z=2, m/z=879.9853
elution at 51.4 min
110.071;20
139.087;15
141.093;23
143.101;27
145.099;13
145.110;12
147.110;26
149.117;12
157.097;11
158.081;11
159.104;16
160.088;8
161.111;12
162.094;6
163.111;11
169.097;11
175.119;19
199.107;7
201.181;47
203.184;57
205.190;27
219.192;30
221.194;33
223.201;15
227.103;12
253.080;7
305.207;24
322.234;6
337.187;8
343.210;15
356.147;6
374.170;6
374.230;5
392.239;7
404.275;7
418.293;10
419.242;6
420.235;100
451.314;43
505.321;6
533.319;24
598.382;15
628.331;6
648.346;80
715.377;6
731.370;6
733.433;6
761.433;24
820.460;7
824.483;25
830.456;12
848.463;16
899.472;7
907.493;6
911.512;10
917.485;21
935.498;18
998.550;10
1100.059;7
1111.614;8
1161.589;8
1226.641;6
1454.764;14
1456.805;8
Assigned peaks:
| m/z | ion |
|---|---|
| 451.314 | y1 +K(itraq8) |
| 598.382 | y2 +F |
| 824.483 | y4 +PE |
| 911.512 | y5 +S |
| 998.550 | y6 +S |
| 1111.614 | y7 +L |
| 1226.641 | y8 +D |
| 420.235 | b1 +(itraq8)-D |
| 533.319 | b2 +I |
| 648.346 | b3 +D |
| 761.433 | b4 +L |
| 848.463 | b5 +S |
| 935.498 | b6 +S |
| 1161.589 | b8 +PE |
| 830.456 | b5-H2O |
| 917.485 | b6-H2O |
| 392.239 | a1 |
| 505.321 | a2 |
| 733.433 | a4 |
| 907.493 | a6 |
| 374.170 | internal PEF |
Ranked matches:
1. (itraq8)-DIDLSSPEFK(itraq8) (99%)
Intensity explained: 42%
Bond coverage: 8 of 9
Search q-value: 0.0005

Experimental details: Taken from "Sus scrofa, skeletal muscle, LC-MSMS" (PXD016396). Sample: Sus scrofa domesticus. Conditions of this sample: run type: fraction series; strain: Duroc x Landrace x Large White crossbred; material: longissimus dorsi skeletal muscle; multiplexed diets: control (1.31% lysine), lysine deficiency (0.83% lysine), lysine rescue, pooled reference; fraction: 10. The peptides result from digestion with trypsin. Precursors were fragmented using HCD; instrument: Orbitrap Fusion.